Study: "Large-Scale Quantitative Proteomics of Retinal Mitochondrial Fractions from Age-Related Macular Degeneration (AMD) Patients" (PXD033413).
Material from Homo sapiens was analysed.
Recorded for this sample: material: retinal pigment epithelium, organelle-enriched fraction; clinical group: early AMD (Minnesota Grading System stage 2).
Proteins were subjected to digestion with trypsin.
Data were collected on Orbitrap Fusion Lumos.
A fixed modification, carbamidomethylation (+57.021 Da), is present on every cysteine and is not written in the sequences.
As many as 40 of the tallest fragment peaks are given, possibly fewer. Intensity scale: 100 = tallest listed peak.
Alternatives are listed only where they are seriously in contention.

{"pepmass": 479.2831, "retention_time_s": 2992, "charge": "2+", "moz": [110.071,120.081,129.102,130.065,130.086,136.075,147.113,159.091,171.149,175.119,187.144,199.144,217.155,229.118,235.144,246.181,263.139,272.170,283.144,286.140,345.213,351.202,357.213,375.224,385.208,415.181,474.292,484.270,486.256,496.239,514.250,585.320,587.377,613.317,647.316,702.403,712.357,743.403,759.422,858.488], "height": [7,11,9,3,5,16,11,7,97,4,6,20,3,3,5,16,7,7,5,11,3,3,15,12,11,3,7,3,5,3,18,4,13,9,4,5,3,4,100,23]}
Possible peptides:
1) VVGDLVEVK | moderate
2) VVGDIVEVK | very low
The sequence fits with Ile and with Leu.
Annotation (best match): {"y1-H2O": 129.10, "y1-NH3": 130.09, "y1": 147.11, "a2": 171.15, "b2": 199.14, "internal-DL": 229.12, "y2": 246.18, "internal-GDL": 286.14, "y3-H2O": 357.21, "y3": 375.22, "internal-VGDL": 385.21, "y4": 474.29, "y5": 587.38, "y6": 702.40, "y7": 759.42, "y8": 858.49}